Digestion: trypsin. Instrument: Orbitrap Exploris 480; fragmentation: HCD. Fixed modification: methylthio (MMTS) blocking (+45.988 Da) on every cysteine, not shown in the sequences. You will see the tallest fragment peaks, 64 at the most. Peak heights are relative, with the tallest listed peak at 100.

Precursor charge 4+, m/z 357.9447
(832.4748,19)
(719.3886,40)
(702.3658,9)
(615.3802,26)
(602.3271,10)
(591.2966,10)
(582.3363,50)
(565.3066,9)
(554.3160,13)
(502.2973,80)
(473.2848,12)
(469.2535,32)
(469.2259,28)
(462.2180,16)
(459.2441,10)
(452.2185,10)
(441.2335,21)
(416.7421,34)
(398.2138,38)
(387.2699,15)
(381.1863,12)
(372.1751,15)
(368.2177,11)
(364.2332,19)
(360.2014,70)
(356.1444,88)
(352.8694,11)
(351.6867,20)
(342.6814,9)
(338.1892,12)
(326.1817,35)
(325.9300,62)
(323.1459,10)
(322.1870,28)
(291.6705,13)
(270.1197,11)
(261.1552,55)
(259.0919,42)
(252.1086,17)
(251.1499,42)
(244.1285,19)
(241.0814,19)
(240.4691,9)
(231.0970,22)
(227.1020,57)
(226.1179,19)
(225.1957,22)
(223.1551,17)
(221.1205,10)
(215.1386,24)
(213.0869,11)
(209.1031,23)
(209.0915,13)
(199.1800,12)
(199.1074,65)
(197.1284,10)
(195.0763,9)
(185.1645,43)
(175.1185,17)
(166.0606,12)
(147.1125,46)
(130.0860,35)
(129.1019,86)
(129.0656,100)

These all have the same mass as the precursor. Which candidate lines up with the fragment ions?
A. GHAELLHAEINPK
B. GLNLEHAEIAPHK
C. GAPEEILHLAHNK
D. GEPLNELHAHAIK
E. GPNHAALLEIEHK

Selected: C, GAPEEILHLAHNK. Count the b and y ions that match: 1 for A, 1 for B, 15 for C, 1 for D and 1 for E.

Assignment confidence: very strong
Explained peaks:
b2	129.0656
y1-H2O	129.1019
y1-NH3	130.0860
y1	147.1125
b3	226.1179
y6^3	240.4691
y2-NH3	244.1285
y2	261.1552
y5^2	291.6705
int. HLA	322.1870
int. AHN	323.1459
y11^4	325.9300
y11^4 isotope	326.1817
y6-NH3^2	351.6867
int. PEE	356.1444
y6^2	360.2014
int. ILH	364.2332
int. EEI	372.1751
y3-NH3	381.1863
y3	398.2138
y7^2	416.7421
int. HLAH	459.2441
int. PEEI	469.2259
y4	469.2535
y8^2	473.2848
y5-NH3	565.3066
y5	582.3363
y10^2	602.3271
y6-NH3	702.3658
y6	719.3886
y7	832.4748